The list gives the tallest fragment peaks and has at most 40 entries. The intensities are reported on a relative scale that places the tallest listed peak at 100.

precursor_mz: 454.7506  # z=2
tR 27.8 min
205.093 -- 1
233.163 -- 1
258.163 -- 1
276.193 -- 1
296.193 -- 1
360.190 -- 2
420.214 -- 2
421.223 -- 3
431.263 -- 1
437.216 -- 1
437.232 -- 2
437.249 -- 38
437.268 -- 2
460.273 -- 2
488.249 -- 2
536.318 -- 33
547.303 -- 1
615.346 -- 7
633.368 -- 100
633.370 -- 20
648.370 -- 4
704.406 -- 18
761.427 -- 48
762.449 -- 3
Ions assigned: 437.25 = y3 +YVR; 536.32 = y4 +V; 633.37 = y5 +P; 704.41 = y6 +A; 761.43 = y7 +G; 205.09 = b2 +FG; 360.19 = internal PVY
Peptide: FGAPVYVR, 99%
Formula: C44H65N11O10
Precursor mass error: -5.4 ppm
Matched intensity: 54%
Bonds covered: 5 of 7
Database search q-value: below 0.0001
Precursor neutral mass: 907.487 Da
Order taken from the database: Y6-R8

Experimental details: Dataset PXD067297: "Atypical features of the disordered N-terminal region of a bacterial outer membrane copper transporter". The sample under study is from Caulobacter vibrioides NA1000. Protein digestion was performed with trypsin. Mass spectrometer: timsTOF Pro.